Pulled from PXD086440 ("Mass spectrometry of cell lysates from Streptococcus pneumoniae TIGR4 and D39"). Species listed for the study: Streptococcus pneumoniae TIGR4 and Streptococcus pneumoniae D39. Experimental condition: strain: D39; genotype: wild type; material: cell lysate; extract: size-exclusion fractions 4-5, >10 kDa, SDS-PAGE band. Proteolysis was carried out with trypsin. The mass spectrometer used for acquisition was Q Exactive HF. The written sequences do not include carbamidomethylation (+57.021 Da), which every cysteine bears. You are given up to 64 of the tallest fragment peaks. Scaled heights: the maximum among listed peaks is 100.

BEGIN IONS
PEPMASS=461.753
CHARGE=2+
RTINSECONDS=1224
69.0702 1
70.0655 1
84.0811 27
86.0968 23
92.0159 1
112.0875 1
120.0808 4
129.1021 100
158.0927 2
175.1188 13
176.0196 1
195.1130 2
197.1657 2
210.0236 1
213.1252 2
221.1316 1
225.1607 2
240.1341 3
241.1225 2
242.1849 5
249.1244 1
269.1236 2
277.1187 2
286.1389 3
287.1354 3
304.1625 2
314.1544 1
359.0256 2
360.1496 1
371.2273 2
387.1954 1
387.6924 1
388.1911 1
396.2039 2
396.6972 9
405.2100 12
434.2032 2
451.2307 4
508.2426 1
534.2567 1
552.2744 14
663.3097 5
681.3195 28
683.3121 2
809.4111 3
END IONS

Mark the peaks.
{"84.0811": "immonium K-NH3", "86.0968": "immonium L/I", "112.0875": "immonium R-NH3", "120.0808": "immonium F", "158.0927": "y1-NH3", "175.1188": "y1", "225.1607": "b2-NH3", "242.1849": "b2", "249.1244": "internal TF", "277.1187": "internal FE", "287.1354": "y2-NH3", "304.1625": "y2", "371.2273": "b3", "396.2039": "y6-H2O++", "396.6972": "y6-NH3++", "405.2100": "y6++", "434.2032": "y3-NH3", "451.2307": "y3", "552.2744": "y4", "663.3097": "y5-H2O", "681.3195": "y5", "809.4111": "y6"}

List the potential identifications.
IKETFER (secure)